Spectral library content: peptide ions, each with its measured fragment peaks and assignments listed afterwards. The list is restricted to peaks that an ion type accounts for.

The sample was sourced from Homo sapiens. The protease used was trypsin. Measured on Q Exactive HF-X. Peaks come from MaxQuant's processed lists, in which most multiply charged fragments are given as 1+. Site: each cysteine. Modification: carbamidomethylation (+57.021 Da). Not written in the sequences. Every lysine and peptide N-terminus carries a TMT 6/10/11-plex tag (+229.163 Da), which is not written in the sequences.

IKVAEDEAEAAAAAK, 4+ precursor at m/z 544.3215
102.0552 15 imm(E)
115.0869 8 int. AA-28
143.0820 9 int. AA
173.0926 2 int. AE-28
201.0876 4 int. AE
214.1194 2 int. AAA
230.1710 51 cleaved tag
343.2555 3 b1
376.2769 44 y1
447.3143 50 y2
518.3516 32 y3
548.8444 2 b6-18^2
589.3892 18 y4
660.4270 6 y5
700.5133 3 b2
799.5830 4 b3
870.6211 6 b4
999.6638 14 b5
1114.6910 60 b6
1215.7385 13 a7
1243.7343 78 b7
1286.7717 8 a8
1314.7708 69 b8
1415.8190 14 a9
1443.8143 100 b9
1639.9061 4 b12-17
Match confidence: confident